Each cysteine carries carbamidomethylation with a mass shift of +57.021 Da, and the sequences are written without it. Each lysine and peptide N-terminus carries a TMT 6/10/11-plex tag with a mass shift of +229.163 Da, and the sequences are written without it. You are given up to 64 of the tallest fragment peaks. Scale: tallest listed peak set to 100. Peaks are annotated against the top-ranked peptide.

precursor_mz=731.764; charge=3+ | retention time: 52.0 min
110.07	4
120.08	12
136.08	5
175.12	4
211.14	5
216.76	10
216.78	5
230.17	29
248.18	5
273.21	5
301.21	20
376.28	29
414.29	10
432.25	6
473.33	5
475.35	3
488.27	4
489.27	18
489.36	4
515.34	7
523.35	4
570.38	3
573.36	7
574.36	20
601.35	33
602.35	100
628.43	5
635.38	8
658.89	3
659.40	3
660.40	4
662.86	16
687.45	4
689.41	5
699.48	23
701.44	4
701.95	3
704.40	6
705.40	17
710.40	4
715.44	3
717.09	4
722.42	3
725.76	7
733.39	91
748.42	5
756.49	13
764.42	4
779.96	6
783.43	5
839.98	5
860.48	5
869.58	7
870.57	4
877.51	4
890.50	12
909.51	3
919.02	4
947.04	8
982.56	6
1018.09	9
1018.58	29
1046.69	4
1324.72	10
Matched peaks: no ion series assigned
Interpretation: unknown

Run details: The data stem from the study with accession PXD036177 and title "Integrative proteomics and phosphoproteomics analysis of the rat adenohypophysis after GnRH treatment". Sample origin: Rattus norvegicus. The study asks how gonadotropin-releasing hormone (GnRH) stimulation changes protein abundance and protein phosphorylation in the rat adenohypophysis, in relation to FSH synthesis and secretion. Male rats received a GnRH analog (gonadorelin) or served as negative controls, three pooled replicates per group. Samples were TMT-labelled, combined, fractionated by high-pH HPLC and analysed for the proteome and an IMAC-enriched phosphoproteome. Sample conditions: material: adenohypophysis; multiplexed conditions: negative control and GnRH (gonadorelin) treated. Protease used: trypsin. Precursors were fragmented using HCD; instrument: Q Exactive HF.